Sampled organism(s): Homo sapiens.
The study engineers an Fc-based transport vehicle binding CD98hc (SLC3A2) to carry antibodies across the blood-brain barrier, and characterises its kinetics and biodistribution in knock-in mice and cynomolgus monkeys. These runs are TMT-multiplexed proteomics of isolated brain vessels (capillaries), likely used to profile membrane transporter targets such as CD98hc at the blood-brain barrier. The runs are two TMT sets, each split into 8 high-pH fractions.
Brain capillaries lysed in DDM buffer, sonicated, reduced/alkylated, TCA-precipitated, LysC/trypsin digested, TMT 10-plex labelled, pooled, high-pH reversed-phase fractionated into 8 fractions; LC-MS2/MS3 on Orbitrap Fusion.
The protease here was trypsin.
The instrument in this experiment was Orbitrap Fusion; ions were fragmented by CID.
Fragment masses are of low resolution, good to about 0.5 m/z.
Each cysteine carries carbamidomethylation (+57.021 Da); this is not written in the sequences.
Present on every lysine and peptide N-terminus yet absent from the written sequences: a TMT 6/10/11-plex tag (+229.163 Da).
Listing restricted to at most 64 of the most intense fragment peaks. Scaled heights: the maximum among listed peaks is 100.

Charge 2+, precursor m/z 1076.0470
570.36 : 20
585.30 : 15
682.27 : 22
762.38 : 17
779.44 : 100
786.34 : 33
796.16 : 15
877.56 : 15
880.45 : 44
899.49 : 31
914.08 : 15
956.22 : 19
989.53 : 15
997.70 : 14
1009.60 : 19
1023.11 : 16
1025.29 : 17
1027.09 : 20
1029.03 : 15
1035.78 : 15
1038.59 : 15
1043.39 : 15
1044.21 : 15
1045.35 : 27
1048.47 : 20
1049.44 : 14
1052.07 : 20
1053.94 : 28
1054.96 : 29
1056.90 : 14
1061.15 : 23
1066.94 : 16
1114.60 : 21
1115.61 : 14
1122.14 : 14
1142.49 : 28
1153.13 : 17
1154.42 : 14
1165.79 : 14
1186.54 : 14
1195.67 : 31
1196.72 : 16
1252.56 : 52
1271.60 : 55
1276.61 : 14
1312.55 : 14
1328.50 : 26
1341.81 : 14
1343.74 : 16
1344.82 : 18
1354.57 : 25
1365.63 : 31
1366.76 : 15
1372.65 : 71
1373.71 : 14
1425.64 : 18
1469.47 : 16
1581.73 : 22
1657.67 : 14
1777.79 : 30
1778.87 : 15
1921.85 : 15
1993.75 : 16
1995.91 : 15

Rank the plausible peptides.
GSPVSEIGWETPPPESPR
Estimated probability: 99%

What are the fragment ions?
- 570.36: b4
- 585.30: y5
- 682.27: y6
- 762.38: y7-17
- 779.44: y7
- 786.34: b6
- 880.45: y8
- 899.49: b7
- 1009.60: y9
- 1066.94: precursor-18(2+)
- 1114.60: a9
- 1142.49: b9
- 1195.67: y10
- 1196.72: y10 isotope
- 1252.56: y11
- 1271.60: b10
- 1354.57: b11-18
- 1365.63: y12
- 1366.76: y12 isotope
- 1372.65: b11
- 1373.71: b11 isotope
- 1581.73: y14
- 1777.79: y16
- 1778.87: y16 isotope